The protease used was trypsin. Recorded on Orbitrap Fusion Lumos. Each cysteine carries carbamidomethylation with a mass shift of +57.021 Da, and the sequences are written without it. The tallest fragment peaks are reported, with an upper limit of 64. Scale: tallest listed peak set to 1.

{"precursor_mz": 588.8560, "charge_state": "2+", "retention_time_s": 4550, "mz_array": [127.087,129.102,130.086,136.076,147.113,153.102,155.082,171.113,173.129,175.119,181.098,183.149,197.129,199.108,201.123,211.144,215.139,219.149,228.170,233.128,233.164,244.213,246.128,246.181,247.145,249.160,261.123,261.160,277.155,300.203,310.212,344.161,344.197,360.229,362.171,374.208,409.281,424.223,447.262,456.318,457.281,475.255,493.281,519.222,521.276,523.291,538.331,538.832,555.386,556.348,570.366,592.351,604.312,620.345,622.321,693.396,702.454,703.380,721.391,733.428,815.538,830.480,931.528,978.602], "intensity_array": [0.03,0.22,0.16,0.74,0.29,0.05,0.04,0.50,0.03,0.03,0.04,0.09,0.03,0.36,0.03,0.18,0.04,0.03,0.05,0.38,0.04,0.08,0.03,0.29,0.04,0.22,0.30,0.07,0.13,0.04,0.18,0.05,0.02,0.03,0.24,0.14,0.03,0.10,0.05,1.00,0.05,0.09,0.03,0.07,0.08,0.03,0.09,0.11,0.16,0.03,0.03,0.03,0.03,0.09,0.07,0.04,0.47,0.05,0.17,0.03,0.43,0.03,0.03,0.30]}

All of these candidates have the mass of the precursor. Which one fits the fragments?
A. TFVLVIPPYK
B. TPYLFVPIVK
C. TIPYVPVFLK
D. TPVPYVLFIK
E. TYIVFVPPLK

Candidate B, TPYLFVPIVK.

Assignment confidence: 99%
Peak assignments:
129.10 → y1-H2O
130.09 → y1-NH3
136.08 → imm(Y)
147.11 → y1
171.11 → a2
181.10 → b2-H2O
183.15 → int. PI-CO
197.13 → int. VP
199.11 → b2
211.14 → int. PI
219.15 → int. FV-CO
228.17 → y2-H2O
233.13 → int. PY-CO
233.16 → int. LF-CO
246.18 → y2
247.15 → int. FV
249.16 → int. YL-CO
261.12 → int. PY
261.16 → int. LF
277.16 → int. YL
310.21 → int. VPI
344.16 → b3-H2O
344.20 → int. FVP
360.23 → int. LFV
362.17 → b3
374.21 → int. PYL
409.28 → int. VPIV
424.22 → int. YLF
447.26 → a4
456.32 → y4
457.28 → int. LFVP
475.26 → b4
521.28 → int. PYLF
523.29 → int. YLFV
538.33 → y9++
538.83 → y9++ isotope
555.39 → y5
604.31 → b5-H2O
620.35 → int. PYLFV
622.32 → b5
693.40 → a6
702.45 → y6
703.38 → b6-H2O
721.39 → b6
815.54 → y7
931.53 → b8
978.60 → y8